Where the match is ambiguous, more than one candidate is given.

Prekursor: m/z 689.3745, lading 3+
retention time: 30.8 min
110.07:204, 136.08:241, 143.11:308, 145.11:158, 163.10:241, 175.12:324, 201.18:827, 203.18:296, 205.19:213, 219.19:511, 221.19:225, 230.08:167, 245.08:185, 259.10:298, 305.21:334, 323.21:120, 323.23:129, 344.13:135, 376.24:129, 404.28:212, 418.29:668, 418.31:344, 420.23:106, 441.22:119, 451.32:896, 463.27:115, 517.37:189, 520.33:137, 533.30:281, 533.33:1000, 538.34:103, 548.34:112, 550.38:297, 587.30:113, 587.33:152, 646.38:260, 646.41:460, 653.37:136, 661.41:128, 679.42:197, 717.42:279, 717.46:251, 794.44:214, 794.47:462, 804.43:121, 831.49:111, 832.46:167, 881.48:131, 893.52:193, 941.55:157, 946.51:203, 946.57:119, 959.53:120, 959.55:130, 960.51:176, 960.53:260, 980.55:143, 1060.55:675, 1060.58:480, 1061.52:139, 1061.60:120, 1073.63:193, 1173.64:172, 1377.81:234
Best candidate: (+304.21)-IDIANDNLVDEVK(+304.21)
Confidence: high
Modified residues: an iTRAQ 8-plex tag on the N-terminus and an iTRAQ 8-plex tag on K13
Formula: C76[13C]14H152N22[15N]2O30
Monoisotopic mass: 2065.1517 Da
Precursor error: -24.2 ppm
Bonds covered: 10 of 12
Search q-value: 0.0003
Stretches of unproven order: A4-N5, D10-E11
Fragment ions:
y1 451.32
y2 550.38
y4 794.47
y5 893.52
b1 418.29
b2 533.33
b3 646.41
b5 831.49
b6 946.51
b7 1060.55
b8 1173.64
y3-H2O 661.41
tag ion 305.21

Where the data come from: The sample derives from Arachis hypogaea. Experimental condition: run type: fraction series; material: shell; extract: high-pH reversed-phase peptide fraction; itraq channels: mixed treatment conditions. The protease used was trypsin. These spectra were measured on TripleTOF 5600.